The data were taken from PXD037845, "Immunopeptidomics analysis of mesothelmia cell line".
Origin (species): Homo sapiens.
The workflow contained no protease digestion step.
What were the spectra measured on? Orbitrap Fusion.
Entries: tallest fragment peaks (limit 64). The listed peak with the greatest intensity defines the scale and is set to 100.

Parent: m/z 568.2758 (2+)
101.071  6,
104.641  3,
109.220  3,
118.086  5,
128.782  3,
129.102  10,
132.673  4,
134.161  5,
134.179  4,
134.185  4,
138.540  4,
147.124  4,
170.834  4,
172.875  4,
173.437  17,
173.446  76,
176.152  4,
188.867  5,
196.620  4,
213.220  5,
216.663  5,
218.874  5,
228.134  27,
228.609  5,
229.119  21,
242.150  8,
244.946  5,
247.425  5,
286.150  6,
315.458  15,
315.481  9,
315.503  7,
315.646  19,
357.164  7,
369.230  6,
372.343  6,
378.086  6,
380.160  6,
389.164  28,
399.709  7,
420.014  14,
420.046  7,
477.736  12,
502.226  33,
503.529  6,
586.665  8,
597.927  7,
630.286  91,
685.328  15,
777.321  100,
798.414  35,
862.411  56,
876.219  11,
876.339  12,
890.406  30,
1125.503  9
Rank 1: RETDQM(+15.99)LQV (prob. 99%)
Modifications: oxidation on M6 | Formula: C45H78N14O18S | Theoretical neutral mass: 1134.5339 Da | Cleavages seen: 6 of 8 | Protein's organism: Homo sapiens | Order taken from the database: R1-E2, T3-D4
Peak identities:
101.07	immonium Q
118.09	y1
228.13	y2-H2O
229.12	y2-NH3
242.15	internal-LQ
286.15	b2
315.65	b5++
380.16	b6-H2O++
389.16	b6++
502.23	b4
630.29	b5
777.32	b6
862.41	a7
890.41	b7